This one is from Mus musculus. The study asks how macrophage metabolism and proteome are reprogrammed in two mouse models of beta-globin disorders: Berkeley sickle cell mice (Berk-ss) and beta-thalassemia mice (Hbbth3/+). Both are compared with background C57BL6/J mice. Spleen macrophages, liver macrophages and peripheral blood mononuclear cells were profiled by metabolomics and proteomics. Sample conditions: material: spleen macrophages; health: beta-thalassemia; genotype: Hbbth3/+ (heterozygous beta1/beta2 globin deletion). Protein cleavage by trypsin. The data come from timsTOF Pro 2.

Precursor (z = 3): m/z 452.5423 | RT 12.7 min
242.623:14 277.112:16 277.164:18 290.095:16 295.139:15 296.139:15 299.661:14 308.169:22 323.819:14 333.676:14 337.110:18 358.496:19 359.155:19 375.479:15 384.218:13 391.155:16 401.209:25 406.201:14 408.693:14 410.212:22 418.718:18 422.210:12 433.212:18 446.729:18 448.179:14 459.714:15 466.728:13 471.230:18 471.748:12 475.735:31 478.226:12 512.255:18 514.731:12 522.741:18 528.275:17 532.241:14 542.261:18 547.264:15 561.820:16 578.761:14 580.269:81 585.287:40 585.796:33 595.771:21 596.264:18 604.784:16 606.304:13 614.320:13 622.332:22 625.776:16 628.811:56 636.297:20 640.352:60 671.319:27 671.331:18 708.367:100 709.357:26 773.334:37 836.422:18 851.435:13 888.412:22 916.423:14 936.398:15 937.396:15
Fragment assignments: 580.27 (y4), 708.37 (y5), 836.42 (y6), 418.72 (y6²⁺), 475.74 (y7²⁺), 604.78 (y9²⁺), 433.21 (y3-H2O), 410.21 (y6-NH3²⁺), 466.73 (y7-H2O²⁺), 595.77 (y9-H2O²⁺), 596.26 (y9-NH3²⁺)
Potential peptides:
* FEENQKEFER	high
PTMs: none; Formula: C59H86N16O21; Protein: Crooked neck-like protein 1 (Crnkl1, P63154); Observed mass: 1354.605 Da; Residues whose order the peaks leave open: E7-R10